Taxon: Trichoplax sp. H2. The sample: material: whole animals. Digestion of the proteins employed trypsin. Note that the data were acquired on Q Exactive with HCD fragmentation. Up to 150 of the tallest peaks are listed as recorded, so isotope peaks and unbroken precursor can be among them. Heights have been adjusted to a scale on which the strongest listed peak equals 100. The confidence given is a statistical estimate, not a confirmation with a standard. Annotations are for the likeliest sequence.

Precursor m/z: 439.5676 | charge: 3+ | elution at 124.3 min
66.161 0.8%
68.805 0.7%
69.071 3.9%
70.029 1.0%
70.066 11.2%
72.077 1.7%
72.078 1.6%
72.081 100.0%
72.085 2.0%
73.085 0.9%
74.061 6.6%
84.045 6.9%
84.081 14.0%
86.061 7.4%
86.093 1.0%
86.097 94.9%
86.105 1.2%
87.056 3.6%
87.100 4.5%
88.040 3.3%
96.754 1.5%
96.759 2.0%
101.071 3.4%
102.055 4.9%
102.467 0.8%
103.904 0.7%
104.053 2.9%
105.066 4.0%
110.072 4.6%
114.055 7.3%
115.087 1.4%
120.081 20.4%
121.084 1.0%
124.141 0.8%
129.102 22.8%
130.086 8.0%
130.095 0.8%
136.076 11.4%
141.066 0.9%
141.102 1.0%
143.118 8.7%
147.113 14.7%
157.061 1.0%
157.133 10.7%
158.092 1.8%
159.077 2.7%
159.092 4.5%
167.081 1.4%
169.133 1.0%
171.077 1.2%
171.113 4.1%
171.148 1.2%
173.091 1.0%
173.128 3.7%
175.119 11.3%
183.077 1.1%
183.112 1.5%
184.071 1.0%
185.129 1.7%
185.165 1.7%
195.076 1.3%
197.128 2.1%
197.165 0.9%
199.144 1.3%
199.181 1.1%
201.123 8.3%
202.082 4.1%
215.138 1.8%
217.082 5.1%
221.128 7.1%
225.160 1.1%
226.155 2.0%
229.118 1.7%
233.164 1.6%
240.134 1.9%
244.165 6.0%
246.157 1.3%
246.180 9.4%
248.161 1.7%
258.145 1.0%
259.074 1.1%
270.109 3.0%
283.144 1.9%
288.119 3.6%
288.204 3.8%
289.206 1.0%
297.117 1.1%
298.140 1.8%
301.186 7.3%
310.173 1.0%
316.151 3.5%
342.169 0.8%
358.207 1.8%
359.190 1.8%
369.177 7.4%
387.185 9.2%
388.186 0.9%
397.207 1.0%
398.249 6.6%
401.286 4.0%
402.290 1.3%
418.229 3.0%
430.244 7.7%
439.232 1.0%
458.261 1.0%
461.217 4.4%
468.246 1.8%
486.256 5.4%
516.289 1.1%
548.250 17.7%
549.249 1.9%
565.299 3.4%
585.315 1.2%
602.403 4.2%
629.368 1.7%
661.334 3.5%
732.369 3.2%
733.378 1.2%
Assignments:
- Imm-V, 72.081
- Imm-L/I, 86.097
- y1-H2O, 129.102
- y5, 548.250
- y1, 147.113
- Imm-K-NH3, 84.081
- Imm-P, 70.066
- internal AI-CO, 157.133
- b4, 387.185
- a2, 143.118
- internal IS, 201.123
- y1-NH3, 130.086
- b4-H2O, 369.177
- y3, 301.186
- Imm-E-H2O, 84.045
- y1²⁺, 74.061
- y2, 244.165
- b5, 486.256
- internal SE, 217.082
- Imm-E, 102.055
- Imm-L/I iso1, 87.100
- y4, 461.217
- b2, 171.113
- internal IS-CO, 173.128
- internal ASE, 288.119
- internal SEV, 316.151
- y6, 661.334
- y7, 732.369
- internal ASE-H2O, 270.109
- internal AS, 159.077
- y2-H2O, 226.155
- y5 iso1, 549.249
- b3-H2O, 240.134
- internal SEV-H2O, 298.140
- b5-H2O, 468.246
- a4, 359.190
- internal AI, 185.129
- internal EV, 229.118
- internal IS-H2O, 183.112
- internal VV, 199.144
- y7 iso1, 733.378
- internal VV-CO, 171.148
- a5, 458.261
- b3, 258.145
- Imm-V iso1, 73.085
- internal AS-H2O, 141.066
- b4 iso1, 388.186
Candidate: VASEVVAISC[Carbamidomethyl]GPK, very high, 99%
Formula: C56H97N15O19S
Explained intensity: 68%
Backbone bonds with an ion: 11 of 12
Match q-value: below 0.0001
From protein: Electron transfer flavoprotein subunit beta (TRIADDRAFT_37485, B3RU85)
Residues: 56-68
Precursor neutral mass: 1315.681 Da
Residues whose order the peaks leave open: V1-A2